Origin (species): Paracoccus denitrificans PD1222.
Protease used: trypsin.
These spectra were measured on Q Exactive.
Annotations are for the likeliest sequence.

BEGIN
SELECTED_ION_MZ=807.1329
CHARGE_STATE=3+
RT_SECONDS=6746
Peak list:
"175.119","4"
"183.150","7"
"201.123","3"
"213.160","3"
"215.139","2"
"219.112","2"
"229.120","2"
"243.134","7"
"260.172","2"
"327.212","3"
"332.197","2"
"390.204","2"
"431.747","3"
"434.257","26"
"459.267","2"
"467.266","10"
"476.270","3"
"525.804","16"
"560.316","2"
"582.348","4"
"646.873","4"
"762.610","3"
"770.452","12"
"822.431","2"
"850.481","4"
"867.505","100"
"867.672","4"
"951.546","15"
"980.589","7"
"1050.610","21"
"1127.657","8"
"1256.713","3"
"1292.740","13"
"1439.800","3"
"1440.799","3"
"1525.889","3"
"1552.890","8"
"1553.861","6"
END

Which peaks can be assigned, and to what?
y1 +R	175.119
y4 +VGQ	459.267
y5 +T	560.316
y7 +PI	770.452
y8 +P	867.505
y8++	434.257
y9 +L	980.589
y10 +F	1127.657
y11 +E	1256.713
b3 +RGI	327.212
b10	951.546
b10++	476.270
b11 +V	1050.610
b11++	525.804
b12++ +I	582.348
b13 +E	1292.740
b13++	646.873
b14 +F	1439.800
b15 +L	1552.890
y8-NH3	850.481
b5-H2O++	260.172
b9-H2O++	431.747
b10-H2O++	467.266
TV internal	201.123
VI internal	213.160
IT internal	215.139
IE internal	243.134
IEF internal	390.204
b14 isotope	1440.799

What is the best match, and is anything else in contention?
RGIPIQGGTAVIEFLPPITVGQR [secure]

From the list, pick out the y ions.
y1, y4, y5, y7, y8, y9, y10 and y11.